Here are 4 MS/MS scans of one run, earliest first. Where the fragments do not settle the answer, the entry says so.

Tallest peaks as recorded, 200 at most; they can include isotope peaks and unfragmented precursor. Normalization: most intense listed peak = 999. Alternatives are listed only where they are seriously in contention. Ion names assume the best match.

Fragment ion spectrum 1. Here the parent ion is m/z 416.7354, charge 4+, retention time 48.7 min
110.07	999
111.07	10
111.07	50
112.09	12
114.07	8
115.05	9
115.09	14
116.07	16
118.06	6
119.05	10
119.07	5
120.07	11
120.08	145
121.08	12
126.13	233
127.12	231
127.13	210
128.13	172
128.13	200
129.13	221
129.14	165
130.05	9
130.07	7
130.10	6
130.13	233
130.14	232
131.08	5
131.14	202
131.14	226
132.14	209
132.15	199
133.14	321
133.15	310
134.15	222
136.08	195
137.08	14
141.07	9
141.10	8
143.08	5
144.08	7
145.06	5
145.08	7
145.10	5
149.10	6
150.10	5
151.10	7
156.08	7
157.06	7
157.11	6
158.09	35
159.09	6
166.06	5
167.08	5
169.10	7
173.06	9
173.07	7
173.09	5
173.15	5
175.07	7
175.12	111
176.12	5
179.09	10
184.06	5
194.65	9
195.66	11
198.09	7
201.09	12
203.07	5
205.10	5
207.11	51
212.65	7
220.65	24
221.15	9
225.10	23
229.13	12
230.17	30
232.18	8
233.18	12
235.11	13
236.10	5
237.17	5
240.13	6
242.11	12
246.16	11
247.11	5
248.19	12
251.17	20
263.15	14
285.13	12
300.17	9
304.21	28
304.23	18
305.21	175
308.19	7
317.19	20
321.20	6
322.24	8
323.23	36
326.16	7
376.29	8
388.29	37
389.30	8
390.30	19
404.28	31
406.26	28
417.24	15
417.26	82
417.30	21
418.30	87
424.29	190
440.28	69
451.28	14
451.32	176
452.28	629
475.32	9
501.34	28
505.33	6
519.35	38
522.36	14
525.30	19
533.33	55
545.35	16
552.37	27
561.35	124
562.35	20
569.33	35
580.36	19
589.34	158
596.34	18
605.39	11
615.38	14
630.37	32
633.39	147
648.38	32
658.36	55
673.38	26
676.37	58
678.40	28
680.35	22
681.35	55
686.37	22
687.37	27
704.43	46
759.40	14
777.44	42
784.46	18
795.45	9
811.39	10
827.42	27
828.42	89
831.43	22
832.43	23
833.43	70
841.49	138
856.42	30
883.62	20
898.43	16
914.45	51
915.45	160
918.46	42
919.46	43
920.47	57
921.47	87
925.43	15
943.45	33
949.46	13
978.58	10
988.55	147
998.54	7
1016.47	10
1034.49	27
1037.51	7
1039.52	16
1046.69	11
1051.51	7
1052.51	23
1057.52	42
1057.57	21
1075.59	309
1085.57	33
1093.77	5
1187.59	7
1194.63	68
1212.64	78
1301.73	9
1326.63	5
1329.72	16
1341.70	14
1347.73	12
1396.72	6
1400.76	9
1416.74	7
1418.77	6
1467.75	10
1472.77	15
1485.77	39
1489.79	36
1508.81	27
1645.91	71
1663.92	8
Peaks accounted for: 451.32 [y1 +K[+304.2071]], 304.21 [y2^2 +R], 988.55 [y5 +TS[+79.9663]L], 1075.59 [y6 +S], 1212.64 [y7 +H], 452.28 [b1 +[+304.2071]-F], 589.34 [b2 +H], 676.37 [b3 +S], 1057.57 [y6-H2O], 1194.63 [y7-H2O], 658.36 [b3-H2O], 424.29 [a1], 561.35 [a2], 648.38 [a3], 1663.92 [precursor], 225.10 [int(HS)], 110.07 [Imm-H], 112.09 [Imm-R-NH3], 120.08 [Imm-F], 305.21 [whole tag], 126.13 [tag reporter], 127.12 [tag reporter], 127.13 [tag reporter], 128.13 [tag reporter], 128.13 [tag reporter], 129.13 [tag reporter], 129.14 [tag reporter], 130.13 [tag reporter], 130.14 [tag reporter], 131.14 [tag reporter], 131.14 [tag reporter], 132.14 [tag reporter], 132.15 [tag reporter], 133.14 [tag reporter], 133.15 [tag reporter], 134.15 [tag reporter], 111.07 [Imm-H 13C], 121.08 [Imm-F 13C], 562.35 [a2 13C]
Shortlist: {"[+304.2071]-FHSTS[+79.9663]LRK[+304.2071]": "55%", "[+304.2071]-FHST[+79.9663]SLRK[+304.2071]": "20%", "[+304.2071]-FHSQQHGSK[+304.2071]": "15%"}

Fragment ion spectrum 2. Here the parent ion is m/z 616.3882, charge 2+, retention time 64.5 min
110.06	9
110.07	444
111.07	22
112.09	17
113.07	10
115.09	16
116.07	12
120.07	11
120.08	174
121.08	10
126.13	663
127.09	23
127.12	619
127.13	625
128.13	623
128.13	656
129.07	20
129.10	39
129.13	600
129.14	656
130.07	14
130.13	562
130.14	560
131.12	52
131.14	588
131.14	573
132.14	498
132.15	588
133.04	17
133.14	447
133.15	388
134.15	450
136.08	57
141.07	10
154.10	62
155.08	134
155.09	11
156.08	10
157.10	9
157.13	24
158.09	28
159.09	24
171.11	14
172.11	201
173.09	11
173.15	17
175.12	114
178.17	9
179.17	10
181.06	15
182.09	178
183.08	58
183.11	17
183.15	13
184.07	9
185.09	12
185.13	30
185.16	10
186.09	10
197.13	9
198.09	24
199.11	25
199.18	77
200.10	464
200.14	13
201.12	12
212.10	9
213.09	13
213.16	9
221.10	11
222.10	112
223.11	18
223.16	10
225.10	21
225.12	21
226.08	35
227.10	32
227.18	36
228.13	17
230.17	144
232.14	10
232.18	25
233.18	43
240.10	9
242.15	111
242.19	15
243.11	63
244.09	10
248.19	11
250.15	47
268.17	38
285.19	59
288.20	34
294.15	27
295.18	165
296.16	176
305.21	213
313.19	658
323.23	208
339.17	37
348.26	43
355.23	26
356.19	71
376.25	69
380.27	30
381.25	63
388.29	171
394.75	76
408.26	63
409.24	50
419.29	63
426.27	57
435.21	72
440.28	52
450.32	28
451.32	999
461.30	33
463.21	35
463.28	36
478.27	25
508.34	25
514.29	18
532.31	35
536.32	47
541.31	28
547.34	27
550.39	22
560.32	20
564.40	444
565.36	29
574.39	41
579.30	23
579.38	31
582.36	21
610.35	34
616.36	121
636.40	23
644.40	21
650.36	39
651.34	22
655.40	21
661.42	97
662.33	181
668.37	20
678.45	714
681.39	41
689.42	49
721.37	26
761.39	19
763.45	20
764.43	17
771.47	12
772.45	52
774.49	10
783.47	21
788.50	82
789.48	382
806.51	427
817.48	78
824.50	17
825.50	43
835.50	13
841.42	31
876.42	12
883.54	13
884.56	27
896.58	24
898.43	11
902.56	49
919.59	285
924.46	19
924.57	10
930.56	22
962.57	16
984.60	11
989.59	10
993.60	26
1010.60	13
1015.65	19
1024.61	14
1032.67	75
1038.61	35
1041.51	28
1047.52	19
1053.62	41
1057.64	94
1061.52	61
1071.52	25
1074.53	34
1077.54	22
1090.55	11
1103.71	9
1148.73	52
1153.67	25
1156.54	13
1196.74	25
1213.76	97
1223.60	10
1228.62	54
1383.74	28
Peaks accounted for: 451.32 [y1 +K[+304.2071]], 564.40 [y2 +L], 678.45 [y3 +N], 806.51 [y4 +Q], 919.59 [y5 +L], 1032.67 [y6 +L], 1103.71 [y7 +A], 200.10 [b2 +QA], 313.19 [b3 +L], 426.27 [b4 +L], 668.37 [b6 +QN], 661.42 [y3-NH3], 788.50 [y4-H2O], 789.48 [y4-NH3], 902.56 [y5-NH3], 1015.65 [y6-NH3], 182.09 [b2-H2O], 183.08 [b2-NH3], 295.18 [b3-H2O], 296.16 [b3-NH3], 408.26 [b4-H2O], 409.24 [b4-NH3], 536.32 [b5-H2O], 650.36 [b6-H2O], 651.34 [b6-NH3], 763.45 [b7-H2O], 764.43 [b7-NH3], 172.11 [a2], 285.19 [a3], 157.13 [int(AL-CO)], 185.13 [int(AL)], 199.18 [int(LL-CO)], 200.14 [int(NL-CO)], 227.18 [int(LL)], 228.13 [int(NL)], 242.15 [int(LQ)], 243.11 [int(QN)], 355.23 [int(LLQ)], 356.19 [int(LQN)], 305.21 [whole tag], 126.13 [tag reporter], 127.12 [tag reporter], 127.13 [tag reporter], 128.13 [tag reporter], 128.13 [tag reporter], 129.13 [tag reporter], 129.14 [tag reporter], 130.13 [tag reporter], 130.14 [tag reporter], 131.14 [tag reporter], 131.14 [tag reporter], 132.14 [tag reporter], 132.15 [tag reporter], 133.14 [tag reporter], 133.15 [tag reporter], 134.15 [tag reporter]
Shortlist: {"QALLQNLK[+304.2071]": "99%"}

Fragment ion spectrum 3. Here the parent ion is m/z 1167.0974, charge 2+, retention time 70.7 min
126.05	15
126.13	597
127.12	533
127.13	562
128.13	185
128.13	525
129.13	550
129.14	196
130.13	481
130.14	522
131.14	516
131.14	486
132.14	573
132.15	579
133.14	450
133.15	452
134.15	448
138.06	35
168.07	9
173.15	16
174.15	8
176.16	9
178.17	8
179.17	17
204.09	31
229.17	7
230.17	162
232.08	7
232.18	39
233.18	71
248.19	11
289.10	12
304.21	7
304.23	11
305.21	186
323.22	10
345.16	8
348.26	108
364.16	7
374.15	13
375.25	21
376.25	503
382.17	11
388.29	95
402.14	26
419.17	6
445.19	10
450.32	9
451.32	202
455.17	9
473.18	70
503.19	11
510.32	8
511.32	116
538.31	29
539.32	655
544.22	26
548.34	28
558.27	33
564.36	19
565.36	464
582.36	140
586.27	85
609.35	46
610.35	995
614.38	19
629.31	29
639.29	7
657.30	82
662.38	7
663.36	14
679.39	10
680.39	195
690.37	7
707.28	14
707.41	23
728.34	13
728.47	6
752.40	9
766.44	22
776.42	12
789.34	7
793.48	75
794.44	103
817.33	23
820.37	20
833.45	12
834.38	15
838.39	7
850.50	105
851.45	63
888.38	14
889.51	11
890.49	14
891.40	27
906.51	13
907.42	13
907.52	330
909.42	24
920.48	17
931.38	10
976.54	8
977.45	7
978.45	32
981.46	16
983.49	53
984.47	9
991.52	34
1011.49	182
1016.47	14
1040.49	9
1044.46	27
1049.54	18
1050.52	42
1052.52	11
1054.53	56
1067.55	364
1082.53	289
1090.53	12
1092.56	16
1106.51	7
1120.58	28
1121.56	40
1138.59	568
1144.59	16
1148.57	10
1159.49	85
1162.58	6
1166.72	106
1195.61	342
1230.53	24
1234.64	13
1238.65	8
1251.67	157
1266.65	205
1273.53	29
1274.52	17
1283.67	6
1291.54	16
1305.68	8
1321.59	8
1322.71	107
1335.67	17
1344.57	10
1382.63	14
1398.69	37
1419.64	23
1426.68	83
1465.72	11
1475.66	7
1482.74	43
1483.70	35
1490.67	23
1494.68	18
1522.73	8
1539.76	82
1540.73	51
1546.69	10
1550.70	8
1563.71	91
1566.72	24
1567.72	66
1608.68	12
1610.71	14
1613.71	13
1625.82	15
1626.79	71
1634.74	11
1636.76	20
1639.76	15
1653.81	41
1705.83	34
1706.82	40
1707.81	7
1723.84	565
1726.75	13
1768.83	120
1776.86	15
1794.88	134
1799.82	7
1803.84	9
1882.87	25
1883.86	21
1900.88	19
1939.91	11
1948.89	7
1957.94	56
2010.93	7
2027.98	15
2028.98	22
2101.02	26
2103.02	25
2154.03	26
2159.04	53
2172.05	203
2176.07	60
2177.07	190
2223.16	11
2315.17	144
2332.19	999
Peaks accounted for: 451.32 [y1 +K[+304.2071]], 565.36 [y2 +N], 680.39 [y3 +D], 793.48 [y4 +L], 850.50 [y5 +G], 907.52 [y6 +G], 1067.55 [y7 +C[+57.0215]], 1138.59 [y8 +A], 1251.67 [y9 +I], 1322.71 [y10 +A], 1482.74 [y11 +C[+57.0215]], 1539.76 [y12 +G], 1626.79 [y13 +S], 1723.84 [y14 +P], 1794.88 [y15 +A], 1957.94 [y16 +Y], 376.25 [b1 +[+304.2071]-A], 539.32 [b2 +Y], 610.35 [b3 +A], 707.41 [b4 +P], 794.44 [b5 +S], 851.45 [b6 +G], 1011.49 [b7 +C[+57.0215]], 1082.53 [b8 +A], 1195.61 [b9 +I], 1266.65 [b10 +A], 1426.68 [b11 +C[+57.0215]], 1483.70 [b12 +G], 1540.73 [b13 +G], 1653.81 [b14 +L], 1768.83 [b15 +D], 1882.87 [b16 +N], 548.34 [y2-NH3], 662.38 [y3-H2O], 663.36 [y3-NH3], 889.51 [y6-H2O], 890.49 [y6-NH3], 1049.54 [y7-H2O], 1050.52 [y7-NH3], 1120.58 [y8-H2O], 1121.56 [y8-NH3], 1234.64 [y9-NH3], 1305.68 [y10-NH3], 1705.83 [y14-H2O], 1706.82 [y14-NH3], 1776.86 [y15-H2O], 776.42 [b5-H2O], 833.45 [b6-H2O], 348.26 [a1], 511.32 [a2], 582.36 [a3], 766.44 [a5], 983.49 [a7], 1054.53 [a8], 1238.65 [a10], 1398.69 [a11], 1625.82 [a14], 232.08 [int(C[+57.0215]A)], 289.10 [int(GC[+57.0215]A)], 345.16 [int(C[+57.0215]AI)], 402.14 [int(PSGC[+57.0215])], 473.18 [int(PSGC[+57.0215]A)], 586.27 [int(PSGC[+57.0215]AI)], 305.21 [whole tag], 126.13 [tag reporter], 127.12 [tag reporter], 127.13 [tag reporter], 128.13 [tag reporter], 128.13 [tag reporter], 129.13 [tag reporter], 129.14 [tag reporter], 130.13 [tag reporter], 130.14 [tag reporter], 131.14 [tag reporter], 131.14 [tag reporter], 132.14 [tag reporter], 132.15 [tag reporter], 133.14 [tag reporter], 133.15 [tag reporter], 134.15 [tag reporter], 1707.81 [y14-NH3 13C], 1883.86 [b16 13C]
Shortlist: {"[+304.2071]-AYAPSGC[+57.0215]AIAC[+57.0215]GGLDNK[+304.2071]": "99%"}

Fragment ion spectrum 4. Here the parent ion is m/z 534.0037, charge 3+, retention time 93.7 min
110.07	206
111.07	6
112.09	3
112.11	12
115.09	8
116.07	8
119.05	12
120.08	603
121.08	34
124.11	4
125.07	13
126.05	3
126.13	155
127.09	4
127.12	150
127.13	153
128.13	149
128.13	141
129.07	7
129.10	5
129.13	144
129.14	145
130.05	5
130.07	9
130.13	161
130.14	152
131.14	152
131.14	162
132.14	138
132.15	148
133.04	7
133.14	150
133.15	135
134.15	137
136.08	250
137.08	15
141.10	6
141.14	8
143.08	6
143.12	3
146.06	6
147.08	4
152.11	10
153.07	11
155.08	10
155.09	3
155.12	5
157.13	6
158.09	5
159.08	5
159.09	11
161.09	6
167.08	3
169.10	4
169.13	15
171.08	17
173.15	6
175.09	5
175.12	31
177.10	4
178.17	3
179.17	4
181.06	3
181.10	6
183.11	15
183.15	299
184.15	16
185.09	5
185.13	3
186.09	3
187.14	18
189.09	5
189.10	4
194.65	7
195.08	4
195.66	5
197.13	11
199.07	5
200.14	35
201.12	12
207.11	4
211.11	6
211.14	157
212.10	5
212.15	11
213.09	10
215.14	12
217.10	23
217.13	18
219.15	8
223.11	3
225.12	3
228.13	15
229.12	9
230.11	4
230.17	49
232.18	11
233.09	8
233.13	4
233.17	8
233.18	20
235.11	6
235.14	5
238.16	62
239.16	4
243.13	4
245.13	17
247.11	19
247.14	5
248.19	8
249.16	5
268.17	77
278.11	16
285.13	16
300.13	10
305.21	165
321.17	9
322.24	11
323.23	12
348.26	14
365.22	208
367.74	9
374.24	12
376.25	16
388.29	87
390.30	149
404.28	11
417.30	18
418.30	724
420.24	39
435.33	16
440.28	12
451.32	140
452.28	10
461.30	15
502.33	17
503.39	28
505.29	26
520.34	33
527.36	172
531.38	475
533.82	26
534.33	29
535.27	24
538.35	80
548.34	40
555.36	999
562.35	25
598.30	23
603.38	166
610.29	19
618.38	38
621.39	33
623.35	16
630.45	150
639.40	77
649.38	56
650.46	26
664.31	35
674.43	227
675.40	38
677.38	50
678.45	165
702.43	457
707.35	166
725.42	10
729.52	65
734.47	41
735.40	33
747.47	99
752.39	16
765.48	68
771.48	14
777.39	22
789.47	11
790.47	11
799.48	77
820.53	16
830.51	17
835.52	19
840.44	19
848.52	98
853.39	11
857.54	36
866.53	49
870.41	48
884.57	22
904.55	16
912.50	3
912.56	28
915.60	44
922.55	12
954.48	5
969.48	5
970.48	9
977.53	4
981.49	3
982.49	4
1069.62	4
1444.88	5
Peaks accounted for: 451.32 [y1 +K[+304.2071]], 538.35 [y2 +S], 621.39 [y3 +T[-18.0106]], 734.47 [y4 +I], 367.74 [y4^2], 835.52 [y5 +T], 922.55 [y6 +S], 1069.62 [y7 +F], 418.30 [b1 +[+304.2071]-L], 531.38 [b2 +I], 678.45 [b3 +F], 765.48 [b4 +S], 866.53 [b5 +T], 520.34 [y2-H2O], 603.38 [y3-H2O], 904.55 [y6-H2O], 747.47 [b4-H2O], 848.52 [b5-H2O], 390.30 [a1], 503.39 [a2], 650.46 [a3], 120.08 [Imm-F], 305.21 [whole tag], 126.13 [tag reporter], 127.12 [tag reporter], 127.13 [tag reporter], 128.13 [tag reporter], 128.13 [tag reporter], 129.13 [tag reporter], 129.14 [tag reporter], 130.13 [tag reporter], 130.14 [tag reporter], 131.14 [tag reporter], 131.14 [tag reporter], 132.14 [tag reporter], 132.15 [tag reporter], 133.14 [tag reporter], 133.15 [tag reporter], 134.15 [tag reporter], 121.08 [Imm-F 13C]
Shortlist: {"[+304.2071]-LIFSTIT[-18.0106]SK[+304.2071]": "45%", "[+304.2071]-LIFST[-18.0106]ITSK[+304.2071]": "30%", "[+304.2071]-LIFSTITS[-18.0106]K[+304.2071]": "5%"}
Localization is not certain.

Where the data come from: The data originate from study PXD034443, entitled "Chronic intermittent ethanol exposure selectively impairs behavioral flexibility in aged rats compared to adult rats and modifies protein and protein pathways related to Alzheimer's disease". The sample was obtained from Rattus norvegicus. Conditions of this sample: material: hippocampus; time: young adult (8 weeks old at start); tmt mix: ethanol gavage and water gavage rats; fraction: 4. enzyme=trypsin. These spectra were measured on Q Exactive HF.